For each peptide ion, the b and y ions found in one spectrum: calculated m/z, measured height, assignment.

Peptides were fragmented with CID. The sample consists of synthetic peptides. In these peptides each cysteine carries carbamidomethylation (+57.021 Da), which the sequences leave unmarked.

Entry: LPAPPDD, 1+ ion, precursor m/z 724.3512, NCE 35
346.124	130	y3
379.234	20	b4
443.177	999	y4
514.214	140	y5
591.314	80	b6
611.267	70	y6

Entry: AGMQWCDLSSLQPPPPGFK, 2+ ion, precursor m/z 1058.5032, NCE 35
388.165	10	b4
448.255	20	y4
490.782	10	y9++
545.308	90	y5
574.244	30	b5
634.356	20	y12++
642.361	100	y6
691.869	30	y13++
734.275	30	b6
739.414	999	y7
771.885	20	y14++
849.302	70	b7
864.924	30	y15++
867.472	120	y8
928.954	90	y16++
962.386	100	b8
980.556	100	y9
994.474	270	y17++
1022.985	70	y18++
1049.418	400	b9
1067.588	110	y10
1136.450	40	b10
1154.620	170	y11
1249.534	120	b11
1267.704	70	y12
1377.593	519	b12
1382.731	70	y13
1474.645	40	b13
1542.762	120	y14
1571.698	10	b14
1728.841	30	y15
1822.825	30	b17
1969.894	20	b18
1987.940	10	y17

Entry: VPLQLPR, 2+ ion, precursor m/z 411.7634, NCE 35
197.128	40	b2
272.172	30	y2
310.213	20	b3
313.703	30	y5++
362.229	999	y6++
385.256	70	y3
438.271	20	b4
513.314	120	y4
551.355	20	b5
626.398	150	y5
723.451	50	y6

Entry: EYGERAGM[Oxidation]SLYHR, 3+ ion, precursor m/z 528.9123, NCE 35
175.119	50	y1
238.124	62	y3++
293.113	50	b2
294.666	62	y4++
312.178	137	y2
338.182	75	y5++
382.172	25	b7++
411.700	50	y6++
440.211	75	y7++
455.690	50	b8++
475.241	999	y3
475.729	312	y8++
479.177	12	b4
499.206	50	b9++
553.780	212	y9++
555.748	75	b10++
588.325	100	y4
618.301	87	y10++
637.280	37	b11++
646.812	849	y11++
675.357	187	y5
705.809	37	b12++
706.315	62	b6
728.344	75	y12++
910.372	25	b8

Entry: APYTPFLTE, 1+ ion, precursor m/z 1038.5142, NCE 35
362.192	70	y3
433.208	50	b4
509.261	20	y4
530.261	70	b5
606.313	999	y5
677.329	120	b6
707.361	240	y6
790.413	440	b7
870.424	40	y7
891.461	220	b8
967.477	50	y8

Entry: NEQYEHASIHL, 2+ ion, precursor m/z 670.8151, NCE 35
244.093	80	b2
269.161	290	y2
270.661	30	y5++
339.190	20	y6++
372.151	180	b3
382.245	90	y3
469.277	160	y4
480.196	20	b8++
485.243	60	y8++
535.215	150	b4
540.314	559	y5
549.272	150	y9++
605.268	999	b10++
613.794	90	y10++
664.257	20	b5
677.373	80	y6
801.316	140	b6
806.416	220	y7
872.353	180	b7
959.385	120	b8
969.479	290	y8
1072.469	330	b9
1097.537	130	y9

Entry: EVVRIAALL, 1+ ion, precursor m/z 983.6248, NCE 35
484.288	250	b4
500.344	10	y5
597.372	110	b5
656.445	60	y6
668.409	100	b6
739.446	300	b7
755.514	90	y7
852.530	999	b8
854.582	689	y8

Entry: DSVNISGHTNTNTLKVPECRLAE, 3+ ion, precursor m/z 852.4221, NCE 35
416.178	50	b4
437.708	30	y7++
487.242	20	y8++
513.236	10	b10++
529.262	50	b5
551.290	40	y9++
607.832	30	y10++
616.294	20	b6
648.313	140	y5
658.356	20	y11++
671.305	50	b13++
673.315	10	b7
715.377	30	y12++
727.847	40	b14++
765.901	20	y13++
777.356	20	y6
791.895	30	b15++
810.374	40	b8
822.922	70	y14++
841.429	200	b16++
873.446	110	y15++
874.409	999	y7
911.422	20	b9
941.976	130	y16++
954.477	70	b18++
970.486	290	y17++
973.477	290	y8
1014.002	929	y18++
1025.465	10	b10
1070.544	180	y19++
1101.572	130	y9
1126.512	20	b11
1127.566	220	y20++
1177.100	20	y21++
1214.656	20	y10
1240.555	20	b12
1341.603	20	b13
1454.687	80	b14
1582.782	20	b15

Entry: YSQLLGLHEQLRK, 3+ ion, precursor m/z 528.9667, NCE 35
251.103	190	b2
272.682	10	y4++
379.161	90	b3
405.733	50	y6++
416.298	30	y3
456.751	70	b8++
462.275	40	y7++
490.785	709	y8++
492.245	210	b4
544.357	20	y4
547.327	390	y9++
585.301	10	b10++
603.870	999	y10++
605.329	150	b5
662.351	40	b6
667.899	849	y11++
673.399	40	y5
711.415	789	y12++
719.894	40	b12++
775.435	30	b7
912.494	10	b8

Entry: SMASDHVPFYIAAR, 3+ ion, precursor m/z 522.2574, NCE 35
159.100	40	y3++
175.119	60	y1
215.642	30	y4++
219.080	90	b2
246.156	70	y2
290.117	20	b3
297.174	120	y5++
315.121	100	b6++
317.193	350	y3
364.655	380	b7++
377.149	20	b4
413.182	100	b8++
419.235	999	y7++
430.277	440	y4
468.769	100	y8++
486.716	240	b9++
492.176	40	b5
537.298	40	y9++
568.247	380	b10++
593.341	380	y5
594.812	150	y10++
624.790	170	b11++
629.235	150	b6
638.328	120	y11++
660.308	230	b12++
673.846	370	y12++
695.827	40	b13++
728.303	440	b7
740.409	90	y6
837.462	450	y7
972.424	120	b9
1135.488	70	b10

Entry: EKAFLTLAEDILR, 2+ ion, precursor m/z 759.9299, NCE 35
258.145	42	b2
329.182	83	b3
401.287	125	y3
476.250	583	b4
502.277	83	b9++
516.314	166	y4
589.334	83	b5
645.357	208	y5
672.874	42	b12++
690.382	83	b6
695.409	166	y12++
716.394	500	y6
803.466	83	b7
829.478	333	y7
874.503	250	b8
930.525	874	y8
1043.609	999	y9
1118.573	83	b10
1190.678	291	y10
1261.715	375	y11
1344.741	125	b12

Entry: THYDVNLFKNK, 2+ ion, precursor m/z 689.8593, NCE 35
239.114	370	b2
261.156	130	y2
389.251	70	y3
402.177	210	b3
495.738	10	b8++
517.204	190	b4
536.319	140	y4
559.785	20	b9++
570.806	70	y9++
616.273	210	b5
639.336	300	y10++
649.403	70	y5
730.315	60	b6
763.446	220	y6
843.400	170	b7
862.515	270	y7
977.541	360	y8
990.468	240	b8
1118.563	150	b9
1140.605	999	y9
1232.606	30	b10

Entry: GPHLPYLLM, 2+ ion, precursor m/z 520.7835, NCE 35
150.058	30	y1
263.142	210	y2
376.226	50	y3
389.716	70	b7++
405.224	70	b4
446.258	999	b8++
492.273	30	y8++
502.277	40	b5
636.343	70	y5
665.341	40	b6
778.425	480	b7
891.509	310	b8